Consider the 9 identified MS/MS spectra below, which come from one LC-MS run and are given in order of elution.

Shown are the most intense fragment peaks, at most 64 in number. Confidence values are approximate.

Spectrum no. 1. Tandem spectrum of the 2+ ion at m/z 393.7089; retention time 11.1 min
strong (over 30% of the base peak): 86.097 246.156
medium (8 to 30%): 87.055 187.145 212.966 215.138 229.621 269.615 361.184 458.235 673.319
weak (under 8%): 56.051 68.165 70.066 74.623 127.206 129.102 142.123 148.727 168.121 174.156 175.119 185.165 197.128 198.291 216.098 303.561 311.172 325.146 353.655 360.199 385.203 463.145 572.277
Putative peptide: ITNPN(deam)AR
Est. probability: 0.99
Theoretical neutral mass: 785.4032 Da
Stretches of unproven order: none
Annotated peaks:
m/z 175.119: y1 +R
m/z 246.156: y2 +A
m/z 361.184: y3 +N(deam)
m/z 458.235: y4 +P
m/z 229.621: y4(2+)
m/z 572.277: y5 +N
m/z 673.319: y6 +T
m/z 215.138: b2 +IT
m/z 197.128: b2-H2O
m/z 311.172: b3-H2O
m/z 187.145: a2
m/z 216.098: internal TN
m/z 70.066: Imm-P
m/z 86.097: Imm-L/I
m/z 87.055: Imm-N

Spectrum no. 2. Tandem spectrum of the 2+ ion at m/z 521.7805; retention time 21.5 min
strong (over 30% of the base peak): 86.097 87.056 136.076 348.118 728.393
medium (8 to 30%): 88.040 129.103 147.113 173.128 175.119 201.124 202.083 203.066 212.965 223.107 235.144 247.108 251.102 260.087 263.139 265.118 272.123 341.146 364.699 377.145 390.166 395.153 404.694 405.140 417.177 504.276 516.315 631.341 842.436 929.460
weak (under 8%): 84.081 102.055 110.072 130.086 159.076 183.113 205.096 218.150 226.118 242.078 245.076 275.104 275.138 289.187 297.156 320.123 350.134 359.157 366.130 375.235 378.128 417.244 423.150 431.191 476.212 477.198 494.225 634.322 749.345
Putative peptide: LSNPDVQAAK
Est. probability: 0.99
Theoretical neutral mass: 1041.5455 Da
Stretches of unproven order: none
Annotated peaks:
m/z 147.113: y1 +K
m/z 218.150: y2 +A
m/z 289.187: y3 +A
m/z 417.244: y4 +Q
m/z 516.315: y5 +V
m/z 631.341: y6 +D
m/z 728.393: y7 +P
m/z 364.699: y7(2+)
m/z 842.436: y8 +N
m/z 929.460: y9 +S
m/z 201.124: b2 +LS
m/z 129.103: y1-H2O
m/z 130.086: y1-NH3
m/z 183.113: b2-H2O
m/z 297.156: b3-H2O
m/z 173.128: a2
m/z 84.081: Imm-K-NH3
m/z 86.097: Imm-L/I
m/z 87.056: Imm-N
m/z 88.040: Imm-D

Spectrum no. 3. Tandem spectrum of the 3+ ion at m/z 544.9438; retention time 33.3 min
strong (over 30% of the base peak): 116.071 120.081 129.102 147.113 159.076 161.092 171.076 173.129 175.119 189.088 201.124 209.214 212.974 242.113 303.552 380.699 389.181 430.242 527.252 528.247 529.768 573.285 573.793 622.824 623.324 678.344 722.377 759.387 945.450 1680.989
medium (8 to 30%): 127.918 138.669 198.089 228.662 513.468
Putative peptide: TSAQVSLADGHKFDR at M+1
Est. probability: 0.99
Theoretical neutral mass: 1630.8063 Da
Stretches of unproven order: T1-S2, A3-Q4, A8-D9, G10-D14
Annotated peaks:
m/z 175.119: y1 +R
m/z 759.387: y6
m/z 945.450: y8 +AD
m/z 529.768: y9(2+) +L
m/z 573.285: y10(2+) +S
m/z 622.824: y11(2+) +V
m/z 722.377: y13(2+) +AQ
m/z 189.088: b2 +TS
m/z 678.344: y12-NH3(2+)
m/z 171.076: b2-H2O
m/z 242.113: b3-H2O
m/z 161.092: a2
m/z 159.076: internal SA
m/z 173.129: internal SL-CO
m/z 201.124: internal SL
m/z 120.081: Imm-F
m/z 623.324: y11(2+) 13C

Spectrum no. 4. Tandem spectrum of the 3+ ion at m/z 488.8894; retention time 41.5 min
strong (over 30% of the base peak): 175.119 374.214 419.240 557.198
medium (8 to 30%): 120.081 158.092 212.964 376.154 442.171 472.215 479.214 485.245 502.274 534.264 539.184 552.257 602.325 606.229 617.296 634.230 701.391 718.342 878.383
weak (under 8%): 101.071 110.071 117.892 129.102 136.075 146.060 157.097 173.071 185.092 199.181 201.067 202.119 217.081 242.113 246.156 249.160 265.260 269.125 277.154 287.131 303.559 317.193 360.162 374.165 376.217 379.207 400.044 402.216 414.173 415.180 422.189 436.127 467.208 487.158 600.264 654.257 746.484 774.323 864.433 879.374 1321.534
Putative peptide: TPHC(triox)FLTDQGAAR
Est. probability: 0.85
Theoretical neutral mass: 1463.6463 Da
Stretches of unproven order: T1-C4
Annotated peaks:
m/z 175.119: y1 +R
m/z 246.156: y2 +A
m/z 317.193: y3 +A
m/z 374.214: y4 +G
m/z 502.274: y5 +Q
m/z 617.296: y6 +D
m/z 718.342: y7 +T
m/z 487.158: b4
m/z 634.230: b5 +F
m/z 374.165: b6(2+) +L
m/z 158.092: y1-NH3
m/z 485.245: y5-NH3
m/z 436.127: internal HC(triox)F
m/z 101.071: Imm-Q
m/z 110.071: Imm-H
m/z 120.081: Imm-F

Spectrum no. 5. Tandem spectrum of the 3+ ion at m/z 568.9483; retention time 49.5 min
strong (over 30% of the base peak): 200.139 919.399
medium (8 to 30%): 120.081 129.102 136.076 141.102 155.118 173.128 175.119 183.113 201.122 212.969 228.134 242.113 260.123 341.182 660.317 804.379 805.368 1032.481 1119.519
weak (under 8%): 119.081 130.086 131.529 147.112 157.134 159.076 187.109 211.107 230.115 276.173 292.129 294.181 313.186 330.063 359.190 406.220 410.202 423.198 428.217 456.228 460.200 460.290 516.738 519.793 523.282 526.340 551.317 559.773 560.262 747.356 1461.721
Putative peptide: NISATVSIN(deam)GSGFSGHR
Est. probability: 0.98
Theoretical neutral mass: 1703.8227 Da
Stretches of unproven order: N1-I2, S3-V6, G12-F13, S14-H16
Annotated peaks:
m/z 175.119: y1 +R
m/z 456.228: y4 +SGH
m/z 660.317: y6 +GF
m/z 747.356: y7 +S
m/z 804.379: y8 +G
m/z 919.399: y9 +N(deam)
m/z 460.200: y9(2+)
m/z 1032.481: y10 +I
m/z 516.738: y10(2+)
m/z 1119.519: y11 +S
m/z 560.262: y11(2+)
m/z 228.134: b2 +NI
m/z 211.107: b2-NH3
m/z 200.139: a2
m/z 159.076: internal SA
m/z 173.128: internal IS-CO
m/z 183.113: internal IS-H2O
m/z 187.109: internal VS
m/z 201.122: internal IS
m/z 242.113: internal SAT-H2O
m/z 260.123: internal SAT
m/z 292.129: internal SGF
m/z 359.190: internal SATV
m/z 120.081: Imm-F

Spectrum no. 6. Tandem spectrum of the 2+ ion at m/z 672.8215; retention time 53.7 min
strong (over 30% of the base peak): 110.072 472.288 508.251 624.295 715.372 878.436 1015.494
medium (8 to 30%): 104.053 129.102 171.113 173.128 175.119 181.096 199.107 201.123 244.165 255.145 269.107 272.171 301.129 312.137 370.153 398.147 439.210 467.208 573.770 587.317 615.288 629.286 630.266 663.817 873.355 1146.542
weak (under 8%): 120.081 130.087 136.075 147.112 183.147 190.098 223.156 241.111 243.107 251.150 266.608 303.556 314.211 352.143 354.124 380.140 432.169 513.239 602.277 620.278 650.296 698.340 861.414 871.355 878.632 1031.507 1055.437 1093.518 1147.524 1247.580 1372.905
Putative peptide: PTMHYQDSLPR
Est. probability: 0.99
Theoretical neutral mass: 1343.6292 Da
Stretches of unproven order: S8-L9
Annotated peaks:
m/z 175.119: y1 +R
m/z 272.171: y2 +P
m/z 472.288: y4 +SL
m/z 587.317: y5 +D
m/z 715.372: y6 +Q
m/z 878.436: y7 +Y
m/z 1015.494: y8 +H
m/z 508.251: y8(2+)
m/z 1146.542: y9 +M
m/z 573.770: y9(2+)
m/z 1247.580: y10 +T
m/z 624.295: y10(2+)
m/z 199.107: b2 +PT
m/z 467.208: b4 +MH
m/z 630.266: b5 +Y
m/z 873.355: b7 +QD
m/z 255.145: y2-NH3
m/z 698.340: y6-NH3
m/z 861.414: y7-NH3
m/z 615.288: y10-H2O(2+)
m/z 181.096: b2-H2O
m/z 312.137: b3-H2O
m/z 171.113: a2
m/z 439.210: a4
m/z 602.277: a5
m/z 663.817: prec-H2O(2+)
m/z 173.128: internal SL-CO
m/z 201.123: internal SL
m/z 241.111: internal MH-CO
m/z 269.107: internal MH
m/z 301.129: internal HY
m/z 352.143: internal TMH-H2O
m/z 370.153: internal TMH
m/z 432.169: internal MHY
m/z 104.053: Imm-M
m/z 110.072: Imm-H
m/z 136.075: Imm-Y

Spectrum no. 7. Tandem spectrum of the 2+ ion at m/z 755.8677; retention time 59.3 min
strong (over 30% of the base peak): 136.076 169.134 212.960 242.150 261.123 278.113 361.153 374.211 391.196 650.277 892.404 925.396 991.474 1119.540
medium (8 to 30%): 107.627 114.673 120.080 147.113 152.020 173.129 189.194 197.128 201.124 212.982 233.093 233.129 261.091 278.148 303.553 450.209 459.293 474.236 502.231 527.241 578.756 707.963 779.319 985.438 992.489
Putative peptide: YNLQVLEAEGDMK at M+1
Est. probability: 0.99
Theoretical neutral mass: 1508.7181 Da
Stretches of unproven order: Y1-N2, A8-E9, G10-D11
Annotated peaks:
m/z 147.113: y1 +K
m/z 278.148: y2 +M
m/z 450.209: y4 +GD
m/z 650.277: y6 +AE
m/z 779.319: y7 +E
m/z 892.404: y8 +L
m/z 991.474: y9 +V
m/z 1119.540: y10 +Q
m/z 278.113: b2 +YN
m/z 391.196: b3 +L
m/z 261.123: y2-NH3
m/z 261.091: b2-NH3
m/z 502.231: b4-NH3
m/z 242.150: internal LQ
m/z 136.076: Imm-Y

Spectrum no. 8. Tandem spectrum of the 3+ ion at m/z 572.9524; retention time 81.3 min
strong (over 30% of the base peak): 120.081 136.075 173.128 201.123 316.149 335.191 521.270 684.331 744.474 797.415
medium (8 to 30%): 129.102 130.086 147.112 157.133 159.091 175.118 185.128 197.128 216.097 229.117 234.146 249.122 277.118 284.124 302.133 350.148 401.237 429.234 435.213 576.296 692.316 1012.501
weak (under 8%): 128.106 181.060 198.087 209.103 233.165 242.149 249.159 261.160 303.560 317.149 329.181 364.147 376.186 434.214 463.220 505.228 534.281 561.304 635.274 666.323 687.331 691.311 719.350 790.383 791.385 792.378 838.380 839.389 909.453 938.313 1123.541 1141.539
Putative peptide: SLDIFESQLYWTSK
Est. probability: 0.99
Theoretical neutral mass: 1715.8407 Da
Stretches of unproven order: S1-L2
Annotated peaks:
m/z 147.112: y1 +K
m/z 234.146: y2 +S
m/z 335.191: y3 +T
m/z 521.270: y4 +W
m/z 684.331: y5 +Y
m/z 797.415: y6 +L
m/z 1012.501: y8 +SQ
m/z 1141.539: y9 +E
m/z 201.123: b2 +SL
m/z 316.149: b3 +D
m/z 429.234: b4 +I
m/z 576.296: b5 +F
m/z 792.378: b7 +ES
m/z 129.102: y1-H2O
m/z 130.086: y1-NH3
m/z 666.323: y5-H2O
m/z 1123.541: y9-H2O
m/z 687.331: b6-H2O
m/z 173.128: a2
m/z 401.237: a4
m/z 198.087: internal SQ-H2O
m/z 216.097: internal SQ
m/z 229.117: internal LD
m/z 233.165: internal IF-CO
m/z 242.149: internal QL
m/z 249.122: internal FE-CO
m/z 261.160: internal IF
m/z 277.118: internal FE
m/z 329.181: internal SQL
m/z 350.148: internal YW
m/z 364.147: internal FES
m/z 376.186: internal DIF
m/z 505.228: internal DIFE
m/z 120.081: Imm-F
m/z 136.075: Imm-Y
m/z 159.091: Imm-W

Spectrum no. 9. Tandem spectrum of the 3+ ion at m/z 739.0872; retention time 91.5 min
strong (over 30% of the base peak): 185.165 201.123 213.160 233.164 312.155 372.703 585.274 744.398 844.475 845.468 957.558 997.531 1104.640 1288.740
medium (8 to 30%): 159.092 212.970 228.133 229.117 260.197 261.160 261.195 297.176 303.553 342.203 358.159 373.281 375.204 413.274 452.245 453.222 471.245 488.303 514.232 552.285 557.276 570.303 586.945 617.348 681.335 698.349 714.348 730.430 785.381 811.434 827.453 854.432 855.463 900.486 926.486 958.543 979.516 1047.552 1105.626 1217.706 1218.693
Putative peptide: LVLSPVDMAAIFINLEDLIK at M+1
Est. probability: 0.99
Theoretical neutral mass: 2213.2381 Da
Stretches of unproven order: L1-V2, L3-S4, P5-M8, I19-K20
Annotated peaks:
m/z 260.197: y2 +IK
m/z 373.281: y3 +L
m/z 488.303: y4 +D
m/z 617.348: y5 +E
m/z 730.430: y6 +L
m/z 844.475: y7 +N
m/z 957.558: y8 +I
m/z 1104.640: y9 +F
m/z 1217.706: y10 +I
m/z 1288.740: y11 +A
m/z 213.160: b2 +LV
m/z 413.274: b4 +LS
m/z 855.463: b8
m/z 926.486: b9 +A
m/z 997.531: b10 +A
m/z 827.453: y7-NH3
m/z 979.516: b10-H2O
m/z 185.165: a2
m/z 201.123: internal LS
m/z 228.133: internal IN
m/z 229.117: internal DL
m/z 233.164: internal IF-CO
m/z 261.160: internal IF
m/z 312.155: internal PVD
m/z 342.203: internal DLI
m/z 358.159: internal LED
m/z 375.204: internal FIN
m/z 471.245: internal LEDL
m/z 514.232: internal PVDMA

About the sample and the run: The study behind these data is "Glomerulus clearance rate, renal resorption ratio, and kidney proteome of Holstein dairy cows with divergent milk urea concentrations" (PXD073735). The sample was prepared from Bos taurus. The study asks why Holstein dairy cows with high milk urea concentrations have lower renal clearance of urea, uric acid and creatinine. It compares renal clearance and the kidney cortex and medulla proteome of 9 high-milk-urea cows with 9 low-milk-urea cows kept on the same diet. Experimental condition: strain: German Holstein; material: kidney cortex and medulla; medium: total mixed ration, 15% crude protein. Digestion enzyme: trypsin. These spectra were measured on Q Exactive HF.